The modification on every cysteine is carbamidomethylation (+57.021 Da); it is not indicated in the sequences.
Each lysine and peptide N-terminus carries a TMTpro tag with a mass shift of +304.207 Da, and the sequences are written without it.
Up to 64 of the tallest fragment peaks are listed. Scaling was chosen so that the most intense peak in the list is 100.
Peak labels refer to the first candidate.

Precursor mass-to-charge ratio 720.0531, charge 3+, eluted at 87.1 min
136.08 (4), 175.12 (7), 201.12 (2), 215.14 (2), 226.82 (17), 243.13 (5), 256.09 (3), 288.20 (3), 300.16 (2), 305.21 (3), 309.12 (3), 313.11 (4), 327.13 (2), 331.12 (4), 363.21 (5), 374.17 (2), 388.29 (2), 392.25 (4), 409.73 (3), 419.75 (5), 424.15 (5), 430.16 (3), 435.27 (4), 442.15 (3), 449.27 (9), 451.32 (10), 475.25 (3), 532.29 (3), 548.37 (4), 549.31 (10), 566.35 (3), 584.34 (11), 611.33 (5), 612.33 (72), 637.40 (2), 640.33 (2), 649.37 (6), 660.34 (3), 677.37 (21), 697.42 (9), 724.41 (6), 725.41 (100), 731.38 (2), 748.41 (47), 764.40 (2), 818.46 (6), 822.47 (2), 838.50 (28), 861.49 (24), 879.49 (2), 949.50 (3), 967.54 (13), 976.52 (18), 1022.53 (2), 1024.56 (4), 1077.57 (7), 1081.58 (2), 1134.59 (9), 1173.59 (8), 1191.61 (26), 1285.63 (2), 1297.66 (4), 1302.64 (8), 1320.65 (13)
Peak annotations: b4 = 725.41 | b3 = 612.33 | y6 = 748.41 | b5 = 838.50 | y11 = 1191.61 | y7 = 861.49 | y5 = 677.37 | y8 = 976.52 | b6 = 967.54 | y12 = 1320.65 | a3 = 584.34 | y4 = 549.31 | y10 = 1134.59 | a4 = 697.42 | b2 = 449.27 | y11-18 = 1173.59 | y12-18 = 1302.64 | y9 = 1077.57 | y1 = 175.12 | LE internal = 243.13 | imm(Y) = 136.08 | y3 = 435.27 | GGTD internal = 331.12 | b10 = 1297.66 | b7 = 1024.56 | b1 = 392.25 | y2 = 288.20 | y4-17 = 532.29 | y5-17 = 660.34 | cleaved tag = 305.21 | LE-28 internal = 215.14 | y6-17 = 731.38 | LEG internal = 300.16 | b8 = 1081.58
Proposed peptides:
- SGYLLEGGTDIAQNFLR (confidence 99%)
Formula: C90[13C]7H153N23[15N]2O30
Calculated monoisotopic mass: 2157.1391 Da
Explained intensity: 80%
Source protein: VWFA domain-containing protein (Bd3132, Q6MIM2)
Protein positions: 401-417
Species: Bdellovibrio bacteriovorus
Measured neutral mass: 2157.137 Da

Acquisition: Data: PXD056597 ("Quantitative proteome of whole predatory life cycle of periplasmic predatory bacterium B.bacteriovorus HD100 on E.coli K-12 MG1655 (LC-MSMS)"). The sample derives from Bdellovibrio bacteriovorus HD100. Conditions of this sample: strain: HD100 and K-12 MG1655; material: cell pellet; genotype: wild type; medium: Ca/HEPES buffer. Enzyme: trypsin. MS instrument: Orbitrap Fusion Lumos.